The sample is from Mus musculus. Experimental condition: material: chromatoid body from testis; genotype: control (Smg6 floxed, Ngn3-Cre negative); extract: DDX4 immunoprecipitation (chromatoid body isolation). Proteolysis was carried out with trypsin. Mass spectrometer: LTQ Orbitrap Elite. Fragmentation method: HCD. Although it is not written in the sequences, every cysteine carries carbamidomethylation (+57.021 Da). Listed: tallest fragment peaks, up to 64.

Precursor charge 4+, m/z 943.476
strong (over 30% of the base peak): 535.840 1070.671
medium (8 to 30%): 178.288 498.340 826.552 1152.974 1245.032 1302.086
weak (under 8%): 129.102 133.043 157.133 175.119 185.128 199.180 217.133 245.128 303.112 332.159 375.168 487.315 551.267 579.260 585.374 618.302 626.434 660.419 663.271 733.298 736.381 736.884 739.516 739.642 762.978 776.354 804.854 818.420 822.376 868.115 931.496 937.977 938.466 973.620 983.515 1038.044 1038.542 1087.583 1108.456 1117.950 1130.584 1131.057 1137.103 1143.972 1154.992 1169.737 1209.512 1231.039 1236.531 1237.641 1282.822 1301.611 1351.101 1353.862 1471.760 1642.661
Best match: AACYLKDGNCTDCIKDCTSALALVPFSIKPLLR - 90%
Calculated monoisotopic mass: 3769.8664 Da | Explained intensity: 67% | Backbone bonds with an ion: 15 of 32 | Measured neutral mass: 3769.875 Da | Residues whose order the peaks leave open: A1-C3, Y4-L5, K6-D7, G8-I14, K15-A20, P30-L32
Peaks accounted for:
C(cam) immonium: 133.04
AL-CO internal: 157.13
y1: 175.12
AL internal: 185.13
PF-CO internal: 217.13
PF internal: 245.13
b3: 303.11
PFS internal: 332.16
y8(2+): 487.32
y4: 498.34
y9(2+): 535.84
a5: 551.27
b5: 579.26
y10(2+): 585.37
y5: 626.43
y6: 739.52
b7: 822.38
y7: 826.55
y8: 973.62
y9: 1070.67
b19-H2O(2+): 1108.46
b20-H2O(2+): 1143.97
b20(2+): 1152.97
y10: 1169.74
b21(2+): 1209.51
b22(2+): 1245.03
y11: 1282.82
b24(2+): 1351.10
y12: 1353.86
b14: 1642.66